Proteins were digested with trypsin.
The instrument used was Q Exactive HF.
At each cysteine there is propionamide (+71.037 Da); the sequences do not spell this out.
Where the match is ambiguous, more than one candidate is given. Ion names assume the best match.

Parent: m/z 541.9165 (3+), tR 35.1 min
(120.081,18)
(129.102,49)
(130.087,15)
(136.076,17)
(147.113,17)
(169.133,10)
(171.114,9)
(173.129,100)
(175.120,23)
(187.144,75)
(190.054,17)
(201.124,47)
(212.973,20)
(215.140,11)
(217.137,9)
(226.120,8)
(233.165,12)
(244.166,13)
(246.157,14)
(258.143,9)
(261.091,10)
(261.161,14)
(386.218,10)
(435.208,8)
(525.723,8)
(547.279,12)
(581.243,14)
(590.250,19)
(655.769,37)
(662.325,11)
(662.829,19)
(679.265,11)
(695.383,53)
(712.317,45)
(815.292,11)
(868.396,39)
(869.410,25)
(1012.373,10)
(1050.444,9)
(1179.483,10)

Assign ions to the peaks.
a2 173.129
y1 175.120
b2 201.124
y3 435.208
y8(2+) 525.723
y9-H2O(2+) 581.243
y9(2+) 590.250
y10(2+) 655.769
y5 679.265
y11(2+) 712.317
y8 1050.444
y9 1179.483

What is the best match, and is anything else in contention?
#1 SLIMEENKEDMER | near certain, 99%

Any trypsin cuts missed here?
missed=1; after K8.

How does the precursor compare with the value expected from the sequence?
The calculated m/z comes out at 541.9166, for an error of -0.2 ppm.